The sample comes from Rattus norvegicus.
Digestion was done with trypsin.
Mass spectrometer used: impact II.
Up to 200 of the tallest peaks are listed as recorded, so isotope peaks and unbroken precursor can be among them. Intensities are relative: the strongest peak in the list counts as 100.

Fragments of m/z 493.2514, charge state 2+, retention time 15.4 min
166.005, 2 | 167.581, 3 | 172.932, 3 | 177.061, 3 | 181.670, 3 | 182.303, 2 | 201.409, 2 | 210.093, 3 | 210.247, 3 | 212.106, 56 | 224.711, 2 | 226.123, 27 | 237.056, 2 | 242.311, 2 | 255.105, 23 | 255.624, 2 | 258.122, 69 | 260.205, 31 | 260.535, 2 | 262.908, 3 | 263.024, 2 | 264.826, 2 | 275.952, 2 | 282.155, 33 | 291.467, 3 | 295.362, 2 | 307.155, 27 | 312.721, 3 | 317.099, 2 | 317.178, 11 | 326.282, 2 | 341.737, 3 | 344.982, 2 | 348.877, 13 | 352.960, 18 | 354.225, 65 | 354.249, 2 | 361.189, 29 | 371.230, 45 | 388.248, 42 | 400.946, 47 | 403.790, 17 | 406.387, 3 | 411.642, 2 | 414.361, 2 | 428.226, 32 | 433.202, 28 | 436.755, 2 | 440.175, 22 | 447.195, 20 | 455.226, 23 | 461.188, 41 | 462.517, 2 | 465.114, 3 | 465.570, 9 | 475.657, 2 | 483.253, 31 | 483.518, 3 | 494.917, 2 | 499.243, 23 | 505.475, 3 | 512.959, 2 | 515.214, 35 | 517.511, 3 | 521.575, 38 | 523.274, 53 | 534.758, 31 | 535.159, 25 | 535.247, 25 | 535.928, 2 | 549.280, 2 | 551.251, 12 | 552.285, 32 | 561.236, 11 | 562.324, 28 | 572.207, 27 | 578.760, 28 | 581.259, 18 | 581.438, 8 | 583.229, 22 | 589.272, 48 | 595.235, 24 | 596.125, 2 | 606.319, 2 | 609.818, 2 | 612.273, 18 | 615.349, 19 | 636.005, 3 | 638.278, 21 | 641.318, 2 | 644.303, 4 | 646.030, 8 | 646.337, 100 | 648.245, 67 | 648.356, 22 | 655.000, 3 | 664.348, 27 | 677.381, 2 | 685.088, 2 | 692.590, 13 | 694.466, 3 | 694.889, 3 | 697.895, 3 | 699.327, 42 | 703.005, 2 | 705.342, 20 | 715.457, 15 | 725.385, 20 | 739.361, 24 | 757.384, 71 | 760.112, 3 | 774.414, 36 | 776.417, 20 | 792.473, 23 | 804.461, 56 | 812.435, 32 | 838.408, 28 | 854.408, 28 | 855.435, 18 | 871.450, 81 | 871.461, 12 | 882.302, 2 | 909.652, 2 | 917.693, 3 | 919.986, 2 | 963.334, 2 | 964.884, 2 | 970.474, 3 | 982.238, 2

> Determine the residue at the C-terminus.
Lysine, symbol K.

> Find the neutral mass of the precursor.
M = (m/z − 1.00728) × 2 = 984.488 Da.

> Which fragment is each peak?
388.248 is y3, 646.337 is y5, 774.414 is y6, 871.450 is y7, 212.106 is b3, 371.230 is y3-NH3, 757.384 is y6-NH3, 854.408 is y7-NH3

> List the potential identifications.
GGPQEEQIK
ID confidence: fairly high

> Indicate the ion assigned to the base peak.
m/z 646.337 is identified as y5, representing the last 5 residues (EEQIK), charge 1+.

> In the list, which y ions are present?
y3, y5, y6 and y7.

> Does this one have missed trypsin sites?
None were missed.

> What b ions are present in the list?
b3.